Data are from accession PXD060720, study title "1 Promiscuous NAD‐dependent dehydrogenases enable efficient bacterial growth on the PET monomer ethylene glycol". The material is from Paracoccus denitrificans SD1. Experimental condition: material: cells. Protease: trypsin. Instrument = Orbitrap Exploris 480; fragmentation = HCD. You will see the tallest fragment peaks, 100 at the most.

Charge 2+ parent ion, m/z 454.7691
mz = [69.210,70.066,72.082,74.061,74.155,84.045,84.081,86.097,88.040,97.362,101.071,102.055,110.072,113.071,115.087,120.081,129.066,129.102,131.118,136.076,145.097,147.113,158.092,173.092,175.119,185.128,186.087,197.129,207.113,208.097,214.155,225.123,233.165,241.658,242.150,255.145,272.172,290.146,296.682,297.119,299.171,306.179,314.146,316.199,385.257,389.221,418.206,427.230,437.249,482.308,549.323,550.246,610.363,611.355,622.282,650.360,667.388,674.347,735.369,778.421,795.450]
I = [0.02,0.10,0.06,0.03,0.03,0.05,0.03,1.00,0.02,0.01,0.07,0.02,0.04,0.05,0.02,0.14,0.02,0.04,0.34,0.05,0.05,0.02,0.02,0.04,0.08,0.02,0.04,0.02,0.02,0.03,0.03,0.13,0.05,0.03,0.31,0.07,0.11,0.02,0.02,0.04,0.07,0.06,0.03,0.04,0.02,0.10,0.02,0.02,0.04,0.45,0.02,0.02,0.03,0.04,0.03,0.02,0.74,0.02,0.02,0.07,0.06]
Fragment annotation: y1 at 175.119 | y2 at 272.172 | y3 at 385.257 | y4 at 482.308 | y4^2+ at 241.658 | y5 at 610.363 | y6 at 667.388 | y7 at 795.450 | b2 at 242.150 | b3 at 299.171 | b4 at 427.230 | y1-NH3 at 158.092 | y2-NH3 at 255.145 | y6-NH3 at 650.360 | y7-NH3 at 778.421 | b2-NH3 at 225.123 | a2 at 214.155 | internal QG at 186.087 | internal QGQ at 314.146 | immonium P at 70.066 | immonium Q-NH3 at 84.045 | immonium L/I at 86.097 | immonium Q at 101.071
First choice: LQGQPLPR (near certain, 99%)
Modifications: none
Precursor mass error: -0.3 ppm
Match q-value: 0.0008
From protein: Phenylalanine--tRNA ligase beta subunit (pheT, A1B4B0)
Organism: Paracoccus denitrificans
Neutral mass: 907.524 Da